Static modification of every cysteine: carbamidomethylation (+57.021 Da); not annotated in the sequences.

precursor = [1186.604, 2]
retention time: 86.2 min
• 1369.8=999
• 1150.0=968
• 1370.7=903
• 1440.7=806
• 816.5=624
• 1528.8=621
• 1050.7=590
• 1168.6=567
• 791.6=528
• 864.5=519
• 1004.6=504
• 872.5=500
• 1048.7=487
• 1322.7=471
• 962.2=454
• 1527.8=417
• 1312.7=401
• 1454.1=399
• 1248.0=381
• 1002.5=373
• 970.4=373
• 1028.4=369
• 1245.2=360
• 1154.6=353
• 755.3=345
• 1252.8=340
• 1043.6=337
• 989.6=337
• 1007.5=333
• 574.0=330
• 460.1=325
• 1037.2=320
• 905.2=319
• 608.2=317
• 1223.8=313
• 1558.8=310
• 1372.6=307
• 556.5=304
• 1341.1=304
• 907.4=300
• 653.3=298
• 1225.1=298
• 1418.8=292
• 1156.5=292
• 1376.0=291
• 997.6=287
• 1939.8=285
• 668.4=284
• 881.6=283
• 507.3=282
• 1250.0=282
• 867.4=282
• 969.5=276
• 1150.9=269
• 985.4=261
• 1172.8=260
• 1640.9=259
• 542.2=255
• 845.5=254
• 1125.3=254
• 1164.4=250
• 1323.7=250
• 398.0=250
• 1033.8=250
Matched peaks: 653.3 is y6; 816.5 is y7 +Y; 1002.5 is y9 +DA; 1312.7 is y11 +YF; 1369.8 is y12 +G; 1440.7 is y13 +A; 1527.8 is y14 +S; 1640.9 is y15 +L; 845.5 is b8; 1223.8 is b12; 1939.8 is b18; 1370.7 is y12 isotope
Likeliest peptide: IILGTYALSAGYFDAYYGSAQK, probability 90%
Molecular formula: C112H162N24O33 | Monoisotopic mass: 2371.1736 Da | Matched intensity: 24% | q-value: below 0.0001 | Order not fixed by the main ion series: I1-A7, D14-A15, Y17-G18, S19-K22

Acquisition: Sample organism: Cutibacterium granulosum DSM 20700. The enzyme used for digestion was trypsin. How were the spectra acquired? On Orbitrap Fusion Lumos, using CID. The fragment scans are low resolution (about ±0.5 m/z).